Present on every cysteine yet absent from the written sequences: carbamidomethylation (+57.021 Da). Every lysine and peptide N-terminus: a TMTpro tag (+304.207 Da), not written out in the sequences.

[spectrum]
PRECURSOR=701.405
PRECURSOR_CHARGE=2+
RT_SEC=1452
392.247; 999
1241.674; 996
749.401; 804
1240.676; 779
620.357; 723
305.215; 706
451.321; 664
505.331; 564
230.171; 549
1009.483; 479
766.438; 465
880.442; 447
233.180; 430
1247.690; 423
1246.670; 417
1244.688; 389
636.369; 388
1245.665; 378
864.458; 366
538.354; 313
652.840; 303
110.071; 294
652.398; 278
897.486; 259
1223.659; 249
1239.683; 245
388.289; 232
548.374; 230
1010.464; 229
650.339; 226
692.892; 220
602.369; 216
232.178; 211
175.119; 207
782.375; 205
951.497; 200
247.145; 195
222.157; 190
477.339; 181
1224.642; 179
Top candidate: SLMNNSK (99%)
PTMs: only the fixed ones
Chemical formula: C47[13C]14H106N12[15N]4O18S
Theoretical neutral mass: 1400.7943 Da
Matched intensity: 35%
Protein: Proteasome adapter and scaffold protein ECM29 (ECPAS, Q5VYK3)
Residues the ladder does not order: none
Peak annotations: 392.25 [b1] | 305.22 [tag ion] | 451.32 [y1] | 505.33 [b2] | 766.44 [y4] | 636.37 [b3] | 864.46 [b5] | 538.35 [y2] | 652.40 [y3] | 897.49 [y5] | 692.89 [precursor-NH3^2] | 951.50 [b6] | 477.34 [a2]

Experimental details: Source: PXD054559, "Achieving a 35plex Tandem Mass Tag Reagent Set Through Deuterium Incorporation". Sample origin: Homo sapiens. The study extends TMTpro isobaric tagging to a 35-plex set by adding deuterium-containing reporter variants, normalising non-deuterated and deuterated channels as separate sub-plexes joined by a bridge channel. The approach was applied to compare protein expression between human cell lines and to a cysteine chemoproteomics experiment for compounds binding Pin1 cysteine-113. Experimental condition: material: cells. The peptides result from digestion with trypsin. The fragmentation method was HCD.